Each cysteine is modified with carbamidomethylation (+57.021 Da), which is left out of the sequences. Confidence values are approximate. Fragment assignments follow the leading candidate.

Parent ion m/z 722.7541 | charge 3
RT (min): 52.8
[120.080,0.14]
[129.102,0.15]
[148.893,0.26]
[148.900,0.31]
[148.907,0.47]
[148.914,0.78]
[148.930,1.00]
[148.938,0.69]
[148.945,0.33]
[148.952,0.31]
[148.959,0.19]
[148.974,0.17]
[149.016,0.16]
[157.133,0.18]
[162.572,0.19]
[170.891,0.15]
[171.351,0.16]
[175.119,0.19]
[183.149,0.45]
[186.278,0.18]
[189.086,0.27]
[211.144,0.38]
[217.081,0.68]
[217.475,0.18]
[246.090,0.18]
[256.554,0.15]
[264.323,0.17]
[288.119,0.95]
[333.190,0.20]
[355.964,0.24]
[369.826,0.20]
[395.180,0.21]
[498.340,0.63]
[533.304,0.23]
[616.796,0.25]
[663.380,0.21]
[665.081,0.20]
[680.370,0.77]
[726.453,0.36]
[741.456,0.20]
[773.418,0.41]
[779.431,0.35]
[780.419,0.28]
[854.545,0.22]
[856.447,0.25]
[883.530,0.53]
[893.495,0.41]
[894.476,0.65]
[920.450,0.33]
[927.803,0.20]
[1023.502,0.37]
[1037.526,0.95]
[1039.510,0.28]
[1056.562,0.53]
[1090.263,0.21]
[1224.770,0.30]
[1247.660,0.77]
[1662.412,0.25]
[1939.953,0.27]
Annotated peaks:
175.119	y1 +R
498.340	y4 +PIL
741.456	y6 +KD
854.545	y7 +I
1224.770	y11
726.453	y13++ +VQ
883.530	y16++ +NSI
217.081	b2 +SE
288.119	b3 +A
189.086	a2
Shortlist: {"SEAINSIVQSIAVIKDPILR": 0.90}
Modifications: none | Monoisotopic mass: 2165.2420 Da | Explained intensity: 21% | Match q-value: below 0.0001 | Protein match: DNA primase (dnaG, A0AAD1BIS9) | Taxon: Prevotella intermedia | Neutral mass: 2165.240 Da | Order not fixed by the main ion series: S1-E2, N5-I7, V8-Q9, S10-V13, K15-D16, P17-L19

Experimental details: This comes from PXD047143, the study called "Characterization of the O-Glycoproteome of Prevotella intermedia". Sample species: Prevotella intermedia ATCC 25611 = DSM 20706. The proteins were cleaved with trypsin. Instrument = Orbitrap Fusion Lumos.